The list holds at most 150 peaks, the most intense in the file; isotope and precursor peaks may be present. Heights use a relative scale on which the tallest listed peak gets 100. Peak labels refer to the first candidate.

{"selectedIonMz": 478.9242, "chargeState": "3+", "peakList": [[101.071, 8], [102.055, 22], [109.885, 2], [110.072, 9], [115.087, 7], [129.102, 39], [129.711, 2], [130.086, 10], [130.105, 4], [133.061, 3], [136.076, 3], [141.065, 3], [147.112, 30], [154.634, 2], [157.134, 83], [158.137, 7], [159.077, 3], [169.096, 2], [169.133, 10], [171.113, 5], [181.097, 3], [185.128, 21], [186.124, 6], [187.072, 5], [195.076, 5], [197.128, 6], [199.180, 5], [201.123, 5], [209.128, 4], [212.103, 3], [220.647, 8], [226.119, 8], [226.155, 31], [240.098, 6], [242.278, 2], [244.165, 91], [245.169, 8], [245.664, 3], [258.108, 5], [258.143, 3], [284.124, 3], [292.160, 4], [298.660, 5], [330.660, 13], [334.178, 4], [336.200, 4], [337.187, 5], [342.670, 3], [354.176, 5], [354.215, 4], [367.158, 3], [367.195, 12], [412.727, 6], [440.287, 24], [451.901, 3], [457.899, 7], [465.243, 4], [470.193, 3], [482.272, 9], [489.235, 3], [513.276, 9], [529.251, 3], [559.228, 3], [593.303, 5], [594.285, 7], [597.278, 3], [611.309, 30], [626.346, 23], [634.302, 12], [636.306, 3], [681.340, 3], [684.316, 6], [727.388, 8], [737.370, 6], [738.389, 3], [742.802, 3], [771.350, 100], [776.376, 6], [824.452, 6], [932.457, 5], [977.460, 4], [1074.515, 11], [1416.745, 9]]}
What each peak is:
y1 147.112
y2 244.165
y4 440.287
y4²⁺ 220.647
y6 626.346
y7 727.388
y8 824.452
y8²⁺ 412.727
b2 226.155
b3 354.215
b4 482.272
b5 611.309
y1-H2O 129.102
y1-NH3 130.086
b2-NH3 209.128
b3-H2O 336.200
b3-NH3 337.187
b3-NH3²⁺ 169.096
b4-NH3 465.243
b5-H2O 593.303
b5-NH3 594.285
b9-H2O 977.460
b9-H2O²⁺ 489.235
b10-H2O 1074.515
b12-NH3²⁺ 636.306
internal GEP 284.124
internal PQQ 354.176
imm. Q 101.071
imm. E 102.055
y1-H2O isotope 130.105
y2 isotope 245.169
Peptide call: KPQQEPTGEPVPK
Match probability: 99%
Modifications: none | Error: -0.5 ppm | Cleavages seen: 9 of 12 | Species: Danio rerio

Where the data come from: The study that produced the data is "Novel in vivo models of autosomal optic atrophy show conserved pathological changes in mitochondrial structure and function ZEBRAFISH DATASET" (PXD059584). Species sampled: Danio rerio. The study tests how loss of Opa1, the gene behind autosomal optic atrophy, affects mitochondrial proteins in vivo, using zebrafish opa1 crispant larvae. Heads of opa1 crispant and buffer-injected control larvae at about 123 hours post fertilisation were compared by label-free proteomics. Recorded for this sample: material: larval heads. Enzyme: trypsin. Measured on Q Exactive. Multiply charged fragments may be listed at their singly charged m/z, since the data were charge-deconvoluted.